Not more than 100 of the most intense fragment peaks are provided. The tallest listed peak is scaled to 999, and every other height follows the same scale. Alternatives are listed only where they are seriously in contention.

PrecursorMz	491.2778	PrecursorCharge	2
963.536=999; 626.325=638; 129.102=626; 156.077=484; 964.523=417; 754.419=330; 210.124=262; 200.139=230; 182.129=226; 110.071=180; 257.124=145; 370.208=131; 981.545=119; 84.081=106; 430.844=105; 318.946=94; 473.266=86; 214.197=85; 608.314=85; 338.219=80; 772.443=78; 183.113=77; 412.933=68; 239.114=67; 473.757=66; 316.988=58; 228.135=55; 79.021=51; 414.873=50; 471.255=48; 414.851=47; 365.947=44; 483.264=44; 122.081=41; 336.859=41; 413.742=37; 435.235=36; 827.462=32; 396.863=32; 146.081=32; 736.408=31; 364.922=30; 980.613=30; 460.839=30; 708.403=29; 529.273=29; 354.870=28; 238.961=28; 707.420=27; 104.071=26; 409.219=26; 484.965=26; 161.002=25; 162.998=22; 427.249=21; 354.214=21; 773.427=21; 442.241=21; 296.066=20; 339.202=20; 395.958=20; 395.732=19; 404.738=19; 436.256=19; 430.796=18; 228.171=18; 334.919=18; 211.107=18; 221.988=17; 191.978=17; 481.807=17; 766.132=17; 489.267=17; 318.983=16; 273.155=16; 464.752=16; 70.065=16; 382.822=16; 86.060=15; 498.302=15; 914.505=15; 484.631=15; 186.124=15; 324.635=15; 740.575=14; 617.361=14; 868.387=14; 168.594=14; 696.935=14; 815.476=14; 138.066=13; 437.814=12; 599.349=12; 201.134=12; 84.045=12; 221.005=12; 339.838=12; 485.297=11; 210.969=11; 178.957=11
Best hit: QVKPSGKTH
Probability: 99%
Mods: none; Chemical formula: C42H72N14O13; Theoretical neutral mass: 980.5403 Da; Mass error: +0.7 ppm; Bond coverage: 7 of 8; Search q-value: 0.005; Protein: Treacle protein (TCOF1, Q13428); Taxon: Homo sapiens; Observed mass: 980.541 Da; Residues the ladder does not order: G6-K7
Peak labels: 70.07 = imm P, 84.05 = imm Q-NH3, 84.08 = imm K-NH3, 110.07 = imm H, 138.07 = y1-H2O, 156.08 = y1, 200.14 = a2, 210.12 = b2-H2O, 211.11 = b2-NH3, 228.14 = b2, 239.11 = y2-H2O, 257.12 = y2, 273.16 = int. SGK, 338.22 = b3-H2O, 339.20 = b3-NH3, 354.21 = b7-H2O^2+, 370.21 = int. KPSG, 404.74 = b8-H2O^2+, 413.74 = b8^2+, 427.25 = y8^2+, 436.26 = b4-NH3, 442.24 = y4, 471.26 = int. PSGKT, 529.27 = y5, 608.31 = y6-H2O, 626.33 = y6, 707.42 = b7-H2O, 708.40 = b7-NH3, 736.41 = y7-H2O, 754.42 = y7, 981.55 = parent

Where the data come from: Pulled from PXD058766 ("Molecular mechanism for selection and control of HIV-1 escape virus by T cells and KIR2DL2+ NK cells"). Species in the dataset: Homo sapiens and Human immunodeficiency virus 1. Conditions of this sample: strain: CD4.221-C*12:02; material: B lymphoblastoid cells; treatment: HIV-1 NL4-3 infection; genotype: virus wild type; time: 3 days post infection; extract: HLA class I peptides (W6/32 immunoprecipitation); fraction: odd fraction pool. No protease digestion was performed before the peptides were measured. Mass spectrometer: Q Exactive HF.